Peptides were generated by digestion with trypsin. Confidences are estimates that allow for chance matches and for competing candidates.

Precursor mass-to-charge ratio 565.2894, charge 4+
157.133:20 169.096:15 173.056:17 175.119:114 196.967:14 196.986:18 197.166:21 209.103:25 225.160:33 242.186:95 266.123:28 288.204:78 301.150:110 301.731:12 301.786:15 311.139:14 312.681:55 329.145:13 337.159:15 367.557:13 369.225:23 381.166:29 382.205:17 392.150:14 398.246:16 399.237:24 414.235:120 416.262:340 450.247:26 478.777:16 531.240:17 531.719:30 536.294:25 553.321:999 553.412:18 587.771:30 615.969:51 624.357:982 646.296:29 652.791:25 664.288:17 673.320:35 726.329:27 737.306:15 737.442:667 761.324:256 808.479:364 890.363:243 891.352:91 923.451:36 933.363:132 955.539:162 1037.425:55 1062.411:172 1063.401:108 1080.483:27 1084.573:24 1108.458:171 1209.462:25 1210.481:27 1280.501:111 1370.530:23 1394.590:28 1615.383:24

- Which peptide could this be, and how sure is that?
  1. LKGDPDRNYDEFALAHQLR (confidence 99%)

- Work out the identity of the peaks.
  y1+ 175.119; y2+ 288.204; y3+ 416.262; y4+ 553.321; y5+ 624.357; y5++ 312.681; y6+ 737.442; y6++ 369.225; y7+ 808.479; y8+ 955.539; b2+ 242.186; b4+ 414.235; y3-NH3+ 399.237; y4-NH3+ 536.294; b2-NH3+ 225.160; int. GD 173.056; int. AH 209.103; int. HQ 266.123; int. KGD 301.150; int. AHQ 337.159; int. LAHQ 450.247; int. PDRNY 646.296; int. PDRNYD 761.324

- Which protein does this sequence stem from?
  Glutamate decarboxylase (SMACR_12755, A0A8S8ZNC3), residues 405 to 423.

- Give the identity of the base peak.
  That's y4+ at m/z 553.321, in other words the last 4 residues (HQLR), charge 1+.

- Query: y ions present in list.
  y1, y2, y3, y4, y5, y6, y7 and y8.

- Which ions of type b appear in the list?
  b2 and b4.